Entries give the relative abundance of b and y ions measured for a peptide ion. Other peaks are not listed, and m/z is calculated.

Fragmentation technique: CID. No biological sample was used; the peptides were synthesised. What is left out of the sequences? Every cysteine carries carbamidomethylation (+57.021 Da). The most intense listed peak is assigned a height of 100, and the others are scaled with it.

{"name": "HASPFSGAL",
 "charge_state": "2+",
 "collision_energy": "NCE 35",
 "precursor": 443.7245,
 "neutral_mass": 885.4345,
 "peaks": {"132.102": [4.9, "y1"],"197.098": [0.2, "b4 2+"],"203.139": [2.3, "y2"],"209.103": [0.3, "b2"],"260.160": [2.7, "y3"],"270.632": [0.1, "b5 2+"],"296.135": [0.9, "b3"],"314.148": [0.6, "b6 2+"],"342.659": [6.7, "b7 2+"],"347.193": [4.9, "y4"],"378.177": [100.0, "b8 2+"],"393.188": [0.1, "b4"],"494.261": [0.1, "y5"],"540.257": [7.0, "b5"],"591.314": [1.1, "y6"],"627.289": [4.8, "b6"],"678.346": [0.1, "y7"],"684.310": [12.3, "b7"],"749.383": [0.1, "y8"],"755.347": [43.7, "b8"]}}

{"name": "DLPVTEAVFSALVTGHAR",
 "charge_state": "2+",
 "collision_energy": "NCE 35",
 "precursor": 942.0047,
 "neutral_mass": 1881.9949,
 "peaks": {"326.171": [2.7, "b3"],"383.215": [5.3, "y3"],"425.239": [3.2, "b4"],"440.236": [17.9, "y4"],"456.257": [0.4, "y9 2+"],"526.287": [2.9, "b5"],"541.284": [42.0, "y5"],"579.325": [2.2, "y11 2+"],"614.844": [1.9, "y12 2+"],"640.353": [44.1, "y6"],"655.330": [6.8, "b6"],"679.365": [3.3, "y13 2+"],"726.367": [16.5, "b7"],"729.889": [11.7, "y14 2+"],"753.437": [35.4, "y7"],"779.423": [1.2, "y15 2+"],"824.474": [37.8, "y8"],"825.435": [33.2, "b8"],"827.949": [91.3, "y16 2+"],"884.491": [24.3, "y17 2+"],"911.506": [65.3, "y9"],"972.504": [12.8, "b9"],"1058.574": [100.0, "y10"],"1059.536": [37.0, "b10"],"1130.573": [8.1, "b11"],"1157.643": [41.3, "y11"],"1228.680": [34.0, "y12"],"1243.657": [14.0, "b12"],"1342.725": [8.1, "b13"],"1357.722": [13.6, "y13"],"1443.773": [6.7, "b14"],"1458.770": [13.7, "y14"],"1500.794": [1.0, "b15"],"1557.838": [2.4, "y15"],"1637.853": [5.6, "b16"],"1654.891": [3.5, "y16"],"1708.891": [2.5, "b17"]}}

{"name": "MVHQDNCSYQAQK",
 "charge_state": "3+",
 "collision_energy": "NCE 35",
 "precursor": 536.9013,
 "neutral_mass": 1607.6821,
 "peaks": {"231.116": [1.6, "b2"],"237.637": [1.4, "y4 2+"],"248.620": [0.7, "b4 2+"],"275.171": [10.3, "y2"],"319.169": [12.6, "y5 2+"],"346.208": [31.4, "y3"],"362.685": [29.2, "y6 2+"],"363.155": [29.2, "b6 2+"],"368.175": [17.1, "b3"],"443.171": [97.5, "b7 2+"],"474.267": [46.3, "y4"],"486.687": [52.0, "b8 2+"],"496.234": [2.8, "b4"],"499.722": [22.3, "y8 2+"],"557.235": [3.7, "y9 2+"],"568.218": [21.5, "b9 2+"],"611.261": [23.8, "b5"],"621.264": [5.2, "y10 2+"],"632.248": [25.9, "b10 2+"],"637.330": [88.6, "y5"],"667.766": [20.3, "b11 2+"],"689.794": [16.4, "y11 2+"],"724.362": [100.0, "y6"],"725.304": [48.8, "b6"],"731.796": [60.0, "b12 2+"],"739.328": [7.1, "y12 2+"],"884.393": [12.9, "y7"],"885.334": [7.8, "b7"],"972.366": [6.6, "b8"],"1135.430": [3.5, "b9"],"1334.525": [0.7, "b11"]}}

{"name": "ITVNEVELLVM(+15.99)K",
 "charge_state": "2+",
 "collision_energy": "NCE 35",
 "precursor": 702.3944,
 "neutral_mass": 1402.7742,
 "peaks": {"215.139": [9.7, "b2"],"294.148": [33.7, "y2"],"314.207": [1.7, "b3"],"393.217": [88.6, "y3"],"424.252": [0.3, "y7 2+"],"428.250": [8.5, "b4"],"506.301": [100.0, "y4"],"545.794": [4.0, "y9 2+"],"557.293": [22.7, "b5"],"595.328": [31.6, "y10 2+"],"619.385": [50.7, "y5"],"645.852": [10.3, "y11 2+"],"656.361": [20.7, "b6"],"748.427": [97.8, "y6"],"785.404": [18.0, "b7"],"847.496": [87.8, "y7"],"898.488": [23.1, "b8"],"976.538": [37.4, "y8"],"1011.572": [37.5, "b9"],"1090.581": [71.4, "y9"],"1110.641": [23.2, "b10"],"1189.650": [45.7, "y10"],"1257.676": [14.5, "b11"],"1290.697": [3.8, "y11"]}}

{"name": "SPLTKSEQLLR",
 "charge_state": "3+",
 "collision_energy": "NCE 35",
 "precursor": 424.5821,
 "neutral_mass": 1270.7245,
 "peaks": {"144.605": [0.1, "y2 2+"],"175.119": [6.2, "y1"],"185.092": [100.0, "b2"],"201.147": [2.7, "y3 2+"],"264.163": [0.8, "b5 2+"],"265.176": [2.8, "y4 2+"],"288.203": [14.6, "y2"],"298.176": [15.7, "b3"],"307.679": [0.3, "b6 2+"],"329.698": [1.2, "y5 2+"],"372.200": [7.8, "b7 2+"],"373.214": [4.0, "y6 2+"],"399.224": [8.6, "b4"],"401.287": [27.5, "y3"],"436.230": [3.6, "b8 2+"],"437.261": [43.7, "y7 2+"],"492.772": [5.0, "b9 2+"],"527.319": [6.7, "b5"],"529.346": [19.1, "y4"],"549.314": [4.4, "b10 2+"],"592.854": [24.5, "y10 2+"],"614.351": [1.5, "b6"],"658.388": [4.1, "y5"],"743.393": [2.0, "b7"],"745.420": [20.8, "y6"],"871.452": [1.3, "b8"],"873.515": [2.6, "y7"],"974.563": [0.2, "y8"],"984.536": [0.4, "b9"],"1087.647": [0.1, "y9"]}}

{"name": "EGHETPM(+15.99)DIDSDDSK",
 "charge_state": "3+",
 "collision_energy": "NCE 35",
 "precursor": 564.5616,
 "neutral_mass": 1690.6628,
 "peaks": {"162.569": [0.1, "b3 2+"],"175.090": [0.4, "y3 2+"],"187.071": [0.3, "b2"],"227.090": [0.2, "b4 2+"],"234.145": [4.3, "y2"],"276.119": [0.5, "y5 2+"],"324.130": [0.5, "b3"],"326.140": [0.9, "b6 2+"],"333.632": [1.1, "y6 2+"],"349.172": [1.8, "y3"],"399.658": [14.0, "b7 2+"],"453.173": [1.3, "b4"],"457.171": [25.3, "b8 2+"],"464.199": [3.6, "y4"],"513.714": [54.3, "b9 2+"],"521.206": [2.0, "y9 2+"],"551.231": [15.1, "y5"],"554.221": [8.5, "b5"],"571.227": [0.9, "b10 2+"],"614.743": [2.7, "b11 2+"],"620.256": [1.6, "y11 2+"],"651.273": [0.9, "b6"],"666.258": [100.0, "y6"],"672.256": [1.9, "b12 2+"],"684.777": [1.1, "y12 2+"],"729.770": [8.0, "b13 2+"],"753.307": [0.3, "y13 2+"],"773.286": [1.1, "b14 2+"],"779.342": [7.9, "y7"],"781.817": [0.9, "y14 2+"],"798.309": [3.0, "b7"],"894.369": [16.1, "y8"],"913.336": [14.0, "b8"],"1026.420": [0.3, "b9"],"1041.404": [0.6, "y9"],"1138.457": [0.1, "y10"],"1141.447": [0.2, "b10"]}}

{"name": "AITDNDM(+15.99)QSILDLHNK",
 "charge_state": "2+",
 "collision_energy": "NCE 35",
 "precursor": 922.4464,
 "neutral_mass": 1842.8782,
 "peaks": {"261.156": [3.6, "y2"],"286.176": [1.2, "b3"],"398.215": [21.7, "y3"],"401.203": [2.1, "b4"],"470.267": [1.6, "y8 2+"],"511.299": [47.7, "y4"],"515.246": [3.1, "b5"],"534.296": [2.3, "y9 2+"],"607.814": [5.3, "y10 2+"],"626.326": [48.3, "y5"],"630.273": [16.5, "b6"],"722.348": [51.2, "y12 2+"],"739.410": [56.8, "y6"],"777.308": [7.1, "b7"],"779.862": [14.7, "y13 2+"],"830.386": [76.8, "y14 2+"],"849.394": [13.3, "b15 2+"],"852.494": [22.7, "y7"],"905.367": [100.0, "b8"],"939.526": [29.3, "y8"],"992.399": [6.0, "b9"],"1067.584": [13.5, "y9"],"1105.483": [9.7, "b10"],"1214.620": [27.3, "y10"],"1218.567": [11.5, "b11"],"1329.647": [11.7, "y11"],"1333.594": [21.7, "b12"],"1443.690": [6.8, "y12"],"1446.678": [6.0, "b13"],"1558.717": [5.3, "y13"],"1583.737": [16.1, "b14"],"1659.764": [1.6, "y14"],"1697.780": [1.4, "b15"]}}

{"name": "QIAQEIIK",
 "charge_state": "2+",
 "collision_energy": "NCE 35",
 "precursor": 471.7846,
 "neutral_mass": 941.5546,
 "peaks": {"147.113": [35.4, "y1"],"242.150": [15.7, "b2"],"260.197": [33.1, "y2"],"313.187": [9.5, "b3"],"315.695": [5.8, "y5 2+"],"351.213": [51.6, "y6 2+"],"373.281": [14.7, "y3"],"407.755": [4.1, "y7 2+"],"441.246": [5.5, "b4"],"502.324": [100.0, "y4"],"570.288": [0.8, "b5"],"630.382": [37.1, "y5"],"683.372": [2.4, "b6"],"701.419": [67.6, "y6"],"796.456": [6.2, "b7"],"814.503": [3.4, "y7"]}}

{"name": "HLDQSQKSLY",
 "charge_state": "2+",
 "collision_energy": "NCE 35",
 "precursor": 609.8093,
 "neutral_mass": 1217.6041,
 "peaks": {"182.081": [1.9, "y1"],"251.150": [31.4, "b2"],"291.138": [0.7, "b5 2+"],"295.165": [6.8, "y2"],"355.167": [0.2, "b6 2+"],"363.195": [0.2, "y6 2+"],"366.177": [14.5, "b3"],"382.197": [2.2, "y3"],"419.214": [8.1, "b7 2+"],"427.224": [0.4, "y7 2+"],"462.730": [29.7, "b8 2+"],"484.738": [1.1, "y8 2+"],"494.236": [14.6, "b4"],"510.292": [89.0, "y4"],"519.272": [100.0, "b9 2+"],"541.280": [1.3, "y9 2+"],"581.268": [9.7, "b5"],"638.351": [4.6, "y5"],"709.326": [47.9, "b6"],"725.383": [6.7, "y6"],"837.421": [42.8, "b7"],"853.441": [11.4, "y7"],"924.453": [4.5, "b8"],"968.468": [41.1, "y8"],"1037.537": [2.9, "b9"],"1081.552": [9.2, "y9"]}}

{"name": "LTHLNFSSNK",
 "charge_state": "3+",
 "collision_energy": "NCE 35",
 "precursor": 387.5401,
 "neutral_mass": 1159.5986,
 "peaks": {"147.113": [2.9, "y1"],"174.598": [0.5, "y3 2+"],"176.603": [0.1, "b3 2+"],"215.139": [3.8, "b2"],"218.114": [8.9, "y4 2+"],"233.145": [1.2, "b4 2+"],"261.156": [4.1, "y2"],"290.166": [20.4, "b5 2+"],"291.648": [28.3, "y5 2+"],"348.188": [73.3, "y3"],"352.198": [7.1, "b3"],"363.700": [23.7, "b6 2+"],"405.211": [3.9, "y7 2+"],"407.216": [11.9, "b7 2+"],"435.220": [100.0, "y4"],"465.282": [16.3, "b4"],"473.741": [19.9, "y8 2+"],"507.754": [8.2, "b9 2+"],"579.325": [22.3, "b5"],"582.288": [24.9, "y5"],"696.331": [1.8, "y6"],"726.393": [7.9, "b6"],"809.415": [2.0, "y7"],"813.425": [0.3, "b7"],"900.457": [0.5, "b8"]}}